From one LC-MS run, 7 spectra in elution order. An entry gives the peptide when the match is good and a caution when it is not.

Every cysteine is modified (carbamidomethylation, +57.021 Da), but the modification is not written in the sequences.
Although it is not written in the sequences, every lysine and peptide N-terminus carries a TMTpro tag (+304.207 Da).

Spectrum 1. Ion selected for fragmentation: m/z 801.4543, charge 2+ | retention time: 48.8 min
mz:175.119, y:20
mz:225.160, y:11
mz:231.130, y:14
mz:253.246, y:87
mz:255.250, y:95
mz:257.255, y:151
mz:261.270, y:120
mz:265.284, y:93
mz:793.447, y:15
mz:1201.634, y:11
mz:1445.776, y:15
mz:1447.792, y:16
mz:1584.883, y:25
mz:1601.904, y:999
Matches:
  QQQQQQQILR (prob. 0.60)
Annotated peaks:
mz:175.119, y:20, label:y1
mz:225.160, y:11, label:unassigned
mz:231.130, y:14, label:unassigned
mz:253.246, y:87, label:unassigned
mz:255.250, y:95, label:unassigned
mz:257.255, y:151, label:unassigned
mz:261.270, y:120, label:unassigned
mz:265.284, y:93, label:unassigned
mz:793.447, y:15, label:unassigned
mz:1201.634, y:11, label:b7
mz:1445.776, y:15, label:unassigned
mz:1447.792, y:16, label:unassigned
mz:1584.883, y:25, label:unassigned
mz:1601.904, y:999, label:precursor

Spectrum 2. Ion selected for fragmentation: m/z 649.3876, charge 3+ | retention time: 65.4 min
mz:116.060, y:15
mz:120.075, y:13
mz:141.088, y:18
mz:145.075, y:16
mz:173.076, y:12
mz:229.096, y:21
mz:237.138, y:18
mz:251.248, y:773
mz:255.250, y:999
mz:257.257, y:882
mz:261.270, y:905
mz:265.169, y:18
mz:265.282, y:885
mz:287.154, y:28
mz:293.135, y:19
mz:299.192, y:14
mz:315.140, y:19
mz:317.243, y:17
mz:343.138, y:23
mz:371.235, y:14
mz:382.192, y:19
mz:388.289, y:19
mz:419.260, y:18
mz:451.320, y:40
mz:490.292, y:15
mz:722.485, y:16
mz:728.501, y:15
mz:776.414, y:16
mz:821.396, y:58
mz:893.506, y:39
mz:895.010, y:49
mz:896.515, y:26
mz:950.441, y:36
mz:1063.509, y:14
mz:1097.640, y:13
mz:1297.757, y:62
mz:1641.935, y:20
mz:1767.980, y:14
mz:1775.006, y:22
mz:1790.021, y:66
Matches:
  NASEDEIKK (prob. 0.90)
Annotated peaks:
mz:116.060, y:15, label:unassigned
mz:120.075, y:13, label:unassigned
mz:141.088, y:18, label:unassigned
mz:145.075, y:16, label:unassigned
mz:173.076, y:12, label:unassigned
mz:229.096, y:21, label:unassigned
mz:237.138, y:18, label:unassigned
mz:251.248, y:773, label:unassigned
mz:255.250, y:999, label:unassigned
mz:257.257, y:882, label:unassigned
mz:261.270, y:905, label:unassigned
mz:265.169, y:18, label:unassigned
mz:265.282, y:885, label:unassigned
mz:287.154, y:28, label:unassigned
mz:293.135, y:19, label:unassigned
mz:299.192, y:14, label:unassigned
mz:315.140, y:19, label:unassigned
mz:317.243, y:17, label:unassigned
mz:343.138, y:23, label:unassigned
mz:371.235, y:14, label:unassigned
mz:382.192, y:19, label:unassigned
mz:388.289, y:19, label:unassigned
mz:419.260, y:18, label:b1
mz:451.320, y:40, label:y1
mz:490.292, y:15, label:b2
mz:722.485, y:16, label:unassigned
mz:728.501, y:15, label:unassigned
mz:776.414, y:16, label:unassigned
mz:821.396, y:58, label:b5
mz:893.506, y:39, label:unassigned
mz:895.010, y:49, label:unassigned
mz:896.515, y:26, label:unassigned
mz:950.441, y:36, label:b6
mz:1063.509, y:14, label:b7
mz:1097.640, y:13, label:unassigned
mz:1297.757, y:62, label:unassigned
mz:1641.935, y:20, label:unassigned
mz:1767.980, y:14, label:unassigned
mz:1775.006, y:22, label:unassigned
mz:1790.021, y:66, label:unassigned

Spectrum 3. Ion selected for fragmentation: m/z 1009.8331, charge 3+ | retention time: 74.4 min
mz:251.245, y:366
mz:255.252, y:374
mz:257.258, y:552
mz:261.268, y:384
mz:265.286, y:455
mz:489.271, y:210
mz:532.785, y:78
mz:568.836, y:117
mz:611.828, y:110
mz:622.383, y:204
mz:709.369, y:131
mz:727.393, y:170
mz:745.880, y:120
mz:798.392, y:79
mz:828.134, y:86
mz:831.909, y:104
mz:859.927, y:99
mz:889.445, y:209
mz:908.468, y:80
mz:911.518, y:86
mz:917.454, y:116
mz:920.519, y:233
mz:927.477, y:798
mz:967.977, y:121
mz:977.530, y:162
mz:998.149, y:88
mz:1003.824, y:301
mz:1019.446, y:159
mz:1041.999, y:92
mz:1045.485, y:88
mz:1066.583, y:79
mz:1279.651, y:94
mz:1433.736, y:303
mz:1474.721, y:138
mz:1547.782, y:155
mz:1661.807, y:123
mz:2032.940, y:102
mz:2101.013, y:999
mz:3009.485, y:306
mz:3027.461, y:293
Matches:
  TSSFAEPGGGGGGGGGGPGGSASGPGGSGGGK (prob. 0.90)
Annotated peaks:
mz:251.245, y:366, label:unassigned
mz:255.252, y:374, label:unassigned
mz:257.258, y:552, label:unassigned
mz:261.268, y:384, label:unassigned
mz:265.286, y:455, label:unassigned
mz:489.271, y:210, label:y9²⁺
mz:532.785, y:78, label:y10²⁺
mz:568.836, y:117, label:unassigned
mz:611.828, y:110, label:y12²⁺
mz:622.383, y:204, label:y4
mz:709.369, y:131, label:unassigned
mz:727.393, y:170, label:b4
mz:745.880, y:120, label:y16²⁺
mz:798.392, y:79, label:unassigned
mz:828.134, y:86, label:unassigned
mz:831.909, y:104, label:unassigned
mz:859.927, y:99, label:y20²⁺
mz:889.445, y:209, label:unassigned
mz:908.468, y:80, label:unassigned
mz:911.518, y:86, label:unassigned
mz:917.454, y:116, label:unassigned
mz:920.519, y:233, label:y8
mz:927.477, y:798, label:b6
mz:967.977, y:121, label:unassigned
mz:977.530, y:162, label:y9
mz:998.149, y:88, label:unassigned
mz:1003.824, y:301, label:precursor-H2O³⁺
mz:1019.446, y:159, label:unassigned
mz:1041.999, y:92, label:y26-H2O²⁺
mz:1045.485, y:88, label:unassigned
mz:1066.583, y:79, label:unassigned
mz:1279.651, y:94, label:y13
mz:1433.736, y:303, label:y15
mz:1474.721, y:138, label:unassigned
mz:1547.782, y:155, label:y17
mz:1661.807, y:123, label:y19
mz:2032.940, y:102, label:b23-H2O
mz:2101.013, y:999, label:y26
mz:3009.485, y:306, label:unassigned
mz:3027.461, y:293, label:precursor

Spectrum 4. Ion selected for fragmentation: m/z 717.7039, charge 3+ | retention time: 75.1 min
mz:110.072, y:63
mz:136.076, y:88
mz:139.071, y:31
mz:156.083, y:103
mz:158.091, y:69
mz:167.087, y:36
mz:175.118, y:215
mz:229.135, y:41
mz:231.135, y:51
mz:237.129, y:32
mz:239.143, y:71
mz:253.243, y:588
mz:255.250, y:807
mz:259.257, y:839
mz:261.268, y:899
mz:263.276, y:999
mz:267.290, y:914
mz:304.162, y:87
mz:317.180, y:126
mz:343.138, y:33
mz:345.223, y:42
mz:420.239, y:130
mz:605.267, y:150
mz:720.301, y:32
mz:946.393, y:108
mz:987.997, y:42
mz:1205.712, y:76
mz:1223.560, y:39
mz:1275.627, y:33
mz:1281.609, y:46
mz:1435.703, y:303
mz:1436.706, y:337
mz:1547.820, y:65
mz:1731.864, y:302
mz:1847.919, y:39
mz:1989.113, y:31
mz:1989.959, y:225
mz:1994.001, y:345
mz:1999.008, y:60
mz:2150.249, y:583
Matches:
  DPNAAKPEDWDER (prob. 0.90)
Annotated peaks:
mz:110.072, y:63, label:unassigned
mz:136.076, y:88, label:unassigned
mz:139.071, y:31, label:unassigned
mz:156.083, y:103, label:unassigned
mz:158.091, y:69, label:y1-NH3
mz:167.087, y:36, label:unassigned
mz:175.118, y:215, label:y1
mz:229.135, y:41, label:unassigned
mz:231.135, y:51, label:unassigned
mz:237.129, y:32, label:unassigned
mz:239.143, y:71, label:unassigned
mz:253.243, y:588, label:unassigned
mz:255.250, y:807, label:unassigned
mz:259.257, y:839, label:unassigned
mz:261.268, y:899, label:unassigned
mz:263.276, y:999, label:unassigned
mz:267.290, y:914, label:unassigned
mz:304.162, y:87, label:y2
mz:317.180, y:126, label:unassigned
mz:343.138, y:33, label:unassigned
mz:345.223, y:42, label:unassigned
mz:420.239, y:130, label:b1
mz:605.267, y:150, label:y4
mz:720.301, y:32, label:y5
mz:946.393, y:108, label:y7
mz:987.997, y:42, label:unassigned
mz:1205.712, y:76, label:b6
mz:1223.560, y:39, label:unassigned
mz:1275.627, y:33, label:unassigned
mz:1281.609, y:46, label:unassigned
mz:1435.703, y:303, label:unassigned
mz:1436.706, y:337, label:unassigned
mz:1547.820, y:65, label:unassigned
mz:1731.864, y:302, label:y12
mz:1847.919, y:39, label:b11
mz:1989.113, y:31, label:unassigned
mz:1989.959, y:225, label:unassigned
mz:1994.001, y:345, label:unassigned
mz:1999.008, y:60, label:unassigned
mz:2150.249, y:583, label:unassigned

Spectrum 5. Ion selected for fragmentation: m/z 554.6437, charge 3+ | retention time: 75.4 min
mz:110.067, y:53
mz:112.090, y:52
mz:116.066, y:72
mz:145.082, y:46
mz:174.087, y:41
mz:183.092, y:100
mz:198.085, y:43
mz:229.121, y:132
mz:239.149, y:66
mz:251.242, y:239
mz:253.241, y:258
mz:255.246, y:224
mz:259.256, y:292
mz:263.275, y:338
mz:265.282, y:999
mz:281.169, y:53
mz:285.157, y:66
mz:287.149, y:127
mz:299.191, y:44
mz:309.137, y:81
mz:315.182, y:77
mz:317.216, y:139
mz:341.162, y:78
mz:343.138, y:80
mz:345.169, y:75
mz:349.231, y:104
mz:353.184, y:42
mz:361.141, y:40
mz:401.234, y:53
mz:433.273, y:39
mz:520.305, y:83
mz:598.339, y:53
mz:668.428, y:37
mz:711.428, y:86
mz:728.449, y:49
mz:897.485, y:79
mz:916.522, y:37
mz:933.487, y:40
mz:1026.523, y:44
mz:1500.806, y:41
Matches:
  QSVEADINGLRR (prob. 0.90)
Annotated peaks:
mz:110.067, y:53, label:unassigned
mz:112.090, y:52, label:unassigned
mz:116.066, y:72, label:unassigned
mz:145.082, y:46, label:unassigned
mz:174.087, y:41, label:unassigned
mz:183.092, y:100, label:unassigned
mz:198.085, y:43, label:unassigned
mz:229.121, y:132, label:unassigned
mz:239.149, y:66, label:unassigned
mz:251.242, y:239, label:unassigned
mz:253.241, y:258, label:unassigned
mz:255.246, y:224, label:unassigned
mz:259.256, y:292, label:unassigned
mz:263.275, y:338, label:unassigned
mz:265.282, y:999, label:unassigned
mz:281.169, y:53, label:unassigned
mz:285.157, y:66, label:unassigned
mz:287.149, y:127, label:unassigned
mz:299.191, y:44, label:unassigned
mz:309.137, y:81, label:unassigned
mz:315.182, y:77, label:unassigned
mz:317.216, y:139, label:unassigned
mz:341.162, y:78, label:unassigned
mz:343.138, y:80, label:unassigned
mz:345.169, y:75, label:unassigned
mz:349.231, y:104, label:unassigned
mz:353.184, y:42, label:unassigned
mz:361.141, y:40, label:unassigned
mz:401.234, y:53, label:unassigned
mz:433.273, y:39, label:b1
mz:520.305, y:83, label:b2
mz:598.339, y:53, label:y5-NH3
mz:668.428, y:37, label:unassigned
mz:711.428, y:86, label:y6-NH3
mz:728.449, y:49, label:y6
mz:897.485, y:79, label:y8-NH3
mz:916.522, y:37, label:unassigned
mz:933.487, y:40, label:unassigned
mz:1026.523, y:44, label:y9-NH3
mz:1500.806, y:41, label:unassigned

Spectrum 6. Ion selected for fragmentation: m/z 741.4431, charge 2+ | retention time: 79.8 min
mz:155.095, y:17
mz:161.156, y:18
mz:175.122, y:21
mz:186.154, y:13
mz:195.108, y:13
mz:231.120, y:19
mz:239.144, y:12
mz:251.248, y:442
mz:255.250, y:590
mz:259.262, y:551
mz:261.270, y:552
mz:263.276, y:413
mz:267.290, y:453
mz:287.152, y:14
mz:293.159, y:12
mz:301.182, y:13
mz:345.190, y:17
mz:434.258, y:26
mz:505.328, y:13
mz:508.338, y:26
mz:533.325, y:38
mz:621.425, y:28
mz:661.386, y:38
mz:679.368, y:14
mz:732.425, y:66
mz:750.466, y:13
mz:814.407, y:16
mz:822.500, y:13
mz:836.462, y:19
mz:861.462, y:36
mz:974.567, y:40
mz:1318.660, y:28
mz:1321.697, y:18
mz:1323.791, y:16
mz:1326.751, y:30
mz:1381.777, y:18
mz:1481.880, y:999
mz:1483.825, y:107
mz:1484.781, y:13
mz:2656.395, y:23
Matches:
  EVQAEIGK (prob. 0.90)
Annotated peaks:
mz:155.095, y:17, label:unassigned
mz:161.156, y:18, label:unassigned
mz:175.122, y:21, label:unassigned
mz:186.154, y:13, label:unassigned
mz:195.108, y:13, label:unassigned
mz:231.120, y:19, label:unassigned
mz:239.144, y:12, label:unassigned
mz:251.248, y:442, label:unassigned
mz:255.250, y:590, label:unassigned
mz:259.262, y:551, label:unassigned
mz:261.270, y:552, label:unassigned
mz:263.276, y:413, label:unassigned
mz:267.290, y:453, label:unassigned
mz:287.152, y:14, label:unassigned
mz:293.159, y:12, label:unassigned
mz:301.182, y:13, label:unassigned
mz:345.190, y:17, label:unassigned
mz:434.258, y:26, label:b1
mz:505.328, y:13, label:a2
mz:508.338, y:26, label:y2
mz:533.325, y:38, label:b2
mz:621.425, y:28, label:y3
mz:661.386, y:38, label:b3
mz:679.368, y:14, label:unassigned
mz:732.425, y:66, label:b4
mz:750.466, y:13, label:y4
mz:814.407, y:16, label:unassigned
mz:822.500, y:13, label:unassigned
mz:836.462, y:19, label:unassigned
mz:861.462, y:36, label:b5
mz:974.567, y:40, label:unassigned
mz:1318.660, y:28, label:unassigned
mz:1321.697, y:18, label:unassigned
mz:1323.791, y:16, label:unassigned
mz:1326.751, y:30, label:unassigned
mz:1381.777, y:18, label:unassigned
mz:1481.880, y:999, label:precursor
mz:1483.825, y:107, label:unassigned
mz:1484.781, y:13, label:unassigned
mz:2656.395, y:23, label:unassigned

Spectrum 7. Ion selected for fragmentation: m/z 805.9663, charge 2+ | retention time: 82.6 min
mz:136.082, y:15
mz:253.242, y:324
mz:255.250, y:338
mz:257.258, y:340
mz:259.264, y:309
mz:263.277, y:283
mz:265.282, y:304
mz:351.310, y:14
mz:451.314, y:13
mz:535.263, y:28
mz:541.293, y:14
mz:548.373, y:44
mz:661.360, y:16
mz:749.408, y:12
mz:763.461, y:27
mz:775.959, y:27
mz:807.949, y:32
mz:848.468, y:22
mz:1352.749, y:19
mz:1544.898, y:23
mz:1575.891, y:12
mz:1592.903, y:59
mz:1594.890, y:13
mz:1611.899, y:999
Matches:
  DDLTVTNPK (prob. 0.90)
Annotated peaks:
mz:136.082, y:15, label:unassigned
mz:253.242, y:324, label:unassigned
mz:255.250, y:338, label:unassigned
mz:257.258, y:340, label:unassigned
mz:259.264, y:309, label:unassigned
mz:263.277, y:283, label:unassigned
mz:265.282, y:304, label:unassigned
mz:351.310, y:14, label:unassigned
mz:451.314, y:13, label:y1
mz:535.263, y:28, label:b2
mz:541.293, y:14, label:unassigned
mz:548.373, y:44, label:y2
mz:661.360, y:16, label:unassigned
mz:749.408, y:12, label:b4
mz:763.461, y:27, label:y4
mz:775.959, y:27, label:unassigned
mz:807.949, y:32, label:unassigned
mz:848.468, y:22, label:b5
mz:1352.749, y:19, label:unassigned
mz:1544.898, y:23, label:unassigned
mz:1575.891, y:12, label:unassigned
mz:1592.903, y:59, label:unassigned
mz:1594.890, y:13, label:unassigned
mz:1611.899, y:999, label:unassigned

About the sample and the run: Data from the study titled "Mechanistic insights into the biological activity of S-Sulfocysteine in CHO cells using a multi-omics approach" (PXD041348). In terms of species, the sample is from Cricetulus griseus. The sample: run type: fraction series; strain: CHO-K1 GS; material: cells; extract: tryptic peptides, high pH reversed-phase fraction; fraction: fraction 2. Enzyme used for proteolysis: trypsin. Instrument | timsTOF Pro.